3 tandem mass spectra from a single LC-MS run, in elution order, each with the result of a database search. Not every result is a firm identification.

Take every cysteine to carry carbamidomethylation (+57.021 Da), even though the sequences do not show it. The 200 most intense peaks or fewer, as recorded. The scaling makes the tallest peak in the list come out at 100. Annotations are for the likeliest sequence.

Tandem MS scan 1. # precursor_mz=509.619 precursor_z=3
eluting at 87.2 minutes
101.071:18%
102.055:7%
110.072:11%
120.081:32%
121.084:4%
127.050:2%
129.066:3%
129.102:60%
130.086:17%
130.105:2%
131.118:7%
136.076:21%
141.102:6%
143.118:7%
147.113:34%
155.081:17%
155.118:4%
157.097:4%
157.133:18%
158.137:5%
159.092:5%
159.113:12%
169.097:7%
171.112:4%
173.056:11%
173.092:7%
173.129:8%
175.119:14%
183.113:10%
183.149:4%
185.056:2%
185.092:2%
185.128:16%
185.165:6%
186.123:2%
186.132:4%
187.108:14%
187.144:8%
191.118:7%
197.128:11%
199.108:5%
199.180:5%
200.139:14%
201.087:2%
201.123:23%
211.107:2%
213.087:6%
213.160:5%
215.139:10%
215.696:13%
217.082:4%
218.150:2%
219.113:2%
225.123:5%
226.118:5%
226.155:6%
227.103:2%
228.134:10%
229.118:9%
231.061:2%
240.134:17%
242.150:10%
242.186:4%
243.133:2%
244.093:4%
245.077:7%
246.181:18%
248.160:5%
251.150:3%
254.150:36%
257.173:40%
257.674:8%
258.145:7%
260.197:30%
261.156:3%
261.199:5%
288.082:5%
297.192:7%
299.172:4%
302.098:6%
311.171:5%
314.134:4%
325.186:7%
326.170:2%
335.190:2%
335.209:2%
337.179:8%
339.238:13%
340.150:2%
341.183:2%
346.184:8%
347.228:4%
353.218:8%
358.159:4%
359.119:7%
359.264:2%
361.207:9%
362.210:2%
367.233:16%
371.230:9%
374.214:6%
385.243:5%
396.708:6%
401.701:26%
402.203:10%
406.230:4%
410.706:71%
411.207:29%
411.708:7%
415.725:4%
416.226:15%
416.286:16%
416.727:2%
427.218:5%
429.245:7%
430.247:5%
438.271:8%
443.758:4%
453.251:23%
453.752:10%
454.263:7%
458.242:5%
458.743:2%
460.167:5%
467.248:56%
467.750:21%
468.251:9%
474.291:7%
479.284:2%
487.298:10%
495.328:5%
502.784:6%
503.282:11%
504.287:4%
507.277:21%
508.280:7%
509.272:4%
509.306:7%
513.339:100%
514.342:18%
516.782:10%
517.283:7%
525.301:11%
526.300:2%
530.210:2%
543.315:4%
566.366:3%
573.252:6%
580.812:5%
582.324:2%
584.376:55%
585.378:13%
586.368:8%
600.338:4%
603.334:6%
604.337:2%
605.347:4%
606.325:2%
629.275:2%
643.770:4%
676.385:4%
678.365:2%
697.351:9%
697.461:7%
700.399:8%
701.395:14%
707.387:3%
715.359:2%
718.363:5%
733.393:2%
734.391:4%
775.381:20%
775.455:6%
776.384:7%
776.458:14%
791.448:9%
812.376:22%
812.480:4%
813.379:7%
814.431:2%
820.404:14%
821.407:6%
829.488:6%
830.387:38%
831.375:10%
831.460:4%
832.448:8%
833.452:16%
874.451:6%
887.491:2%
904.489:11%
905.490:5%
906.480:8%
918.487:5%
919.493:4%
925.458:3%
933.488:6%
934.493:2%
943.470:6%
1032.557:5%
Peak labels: none made
Putative peptide: no reliable match

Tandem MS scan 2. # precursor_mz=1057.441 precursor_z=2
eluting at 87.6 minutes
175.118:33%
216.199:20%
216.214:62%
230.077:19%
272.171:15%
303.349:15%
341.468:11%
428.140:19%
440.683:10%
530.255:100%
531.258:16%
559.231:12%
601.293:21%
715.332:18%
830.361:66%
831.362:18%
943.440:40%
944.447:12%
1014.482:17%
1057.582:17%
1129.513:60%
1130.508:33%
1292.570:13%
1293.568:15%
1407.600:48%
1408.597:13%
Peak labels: {"175.118": "y1", "530.255": "y4", "601.293": "y5", "715.332": "y6", "830.361": "y7", "943.440": "y8", "1014.482": "y9", "1129.513": "y10", "1292.570": "y11", "1407.600": "y12", "230.077": "b2", "559.231": "b5", "428.140": "b4-H2O", "531.258": "y4 isotope", "831.362": "y7 isotope", "944.447": "y8 isotope", "1130.508": "y10 isotope", "1293.568": "y11 isotope", "1408.597": "y12 isotope"}
Putative peptide: NDSELM[+15.9949]DYDAIDNAPEER via the M+1 peak (0.99)

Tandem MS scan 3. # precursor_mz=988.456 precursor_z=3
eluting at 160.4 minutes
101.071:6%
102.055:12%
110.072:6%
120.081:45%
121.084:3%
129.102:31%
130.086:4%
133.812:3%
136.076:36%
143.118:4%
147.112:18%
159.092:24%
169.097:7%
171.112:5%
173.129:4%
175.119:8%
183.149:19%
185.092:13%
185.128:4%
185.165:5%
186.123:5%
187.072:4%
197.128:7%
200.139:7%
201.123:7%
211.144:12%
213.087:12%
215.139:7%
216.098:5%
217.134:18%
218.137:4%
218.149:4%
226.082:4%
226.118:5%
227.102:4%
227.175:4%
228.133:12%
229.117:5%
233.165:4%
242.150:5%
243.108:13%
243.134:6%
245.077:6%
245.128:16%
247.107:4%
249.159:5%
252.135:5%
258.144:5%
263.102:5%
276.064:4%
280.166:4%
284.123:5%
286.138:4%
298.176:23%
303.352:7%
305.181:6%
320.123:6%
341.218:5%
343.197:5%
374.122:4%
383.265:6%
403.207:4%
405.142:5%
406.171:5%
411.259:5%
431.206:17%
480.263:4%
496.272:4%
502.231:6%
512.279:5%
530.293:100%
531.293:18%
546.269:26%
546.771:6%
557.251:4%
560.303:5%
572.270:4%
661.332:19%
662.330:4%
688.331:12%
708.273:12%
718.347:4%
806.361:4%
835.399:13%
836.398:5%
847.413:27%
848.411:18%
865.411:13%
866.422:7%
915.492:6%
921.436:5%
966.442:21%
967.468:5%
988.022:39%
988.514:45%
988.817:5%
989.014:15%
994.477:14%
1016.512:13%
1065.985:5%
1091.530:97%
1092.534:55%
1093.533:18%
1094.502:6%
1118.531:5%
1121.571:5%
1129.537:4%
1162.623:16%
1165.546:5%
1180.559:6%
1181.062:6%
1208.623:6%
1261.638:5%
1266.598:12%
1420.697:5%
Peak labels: {"147.112": "y1", "305.181": "y3", "530.293": "y5", "661.332": "y6", "847.413": "y7", "994.477": "y8", "1091.530": "y9", "546.269": "y9++", "1261.638": "y11", "171.112": "b2", "242.150": "b3", "688.331": "b7", "835.399": "b8", "966.442": "b9", "129.102": "y1-H2O", "130.086": "y1-NH3", "512.279": "y5-H2O", "143.118": "a2", "183.149": "internal LP-CO", "211.144": "internal LP", "216.098": "internal SGA", "217.134": "internal PF-CO", "226.118": "internal PQ", "245.077": "internal DE", "245.128": "internal PF", "263.102": "internal FD", "405.142": "internal GAEM[+15.9949]", "431.206": "internal PFW", "101.071": "immonium Q", "102.055": "immonium E", "120.081": "immonium F", "159.092": "immonium W", "121.084": "immonium F isotope", "218.137": "internal PF-CO isotope", "531.293": "y5 isotope", "546.771": "y9++ isotope", "662.330": "y6 isotope", "836.398": "b8 isotope", "848.411": "y7 isotope", "1092.534": "y9 isotope", "1093.533": "y9 2nd isotope"}
Putative peptide: IGAEM[+15.9949]GLFMFDEESGAGLPFWMPQGTK via the M+1 peak (0.98)

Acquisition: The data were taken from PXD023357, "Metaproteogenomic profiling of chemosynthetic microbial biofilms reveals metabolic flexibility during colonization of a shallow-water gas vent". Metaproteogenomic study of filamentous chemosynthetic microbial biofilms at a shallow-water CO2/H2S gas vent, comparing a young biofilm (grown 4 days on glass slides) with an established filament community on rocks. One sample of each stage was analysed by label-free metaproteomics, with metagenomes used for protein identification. The sample: organism: microbial mat metagenome (Epsilon- and Gammaproteobacteria); material: filamentous microbial biofilm; setting: shallow-water marine gas vent, about 3 m depth; extract: total protein, Laemmli buffer and urea, in-gel trypsin digest; method: label-free nanoLC-MS/MS, C18, Q Exactive HF, data-dependent acquisition. For digestion, trypsin was used.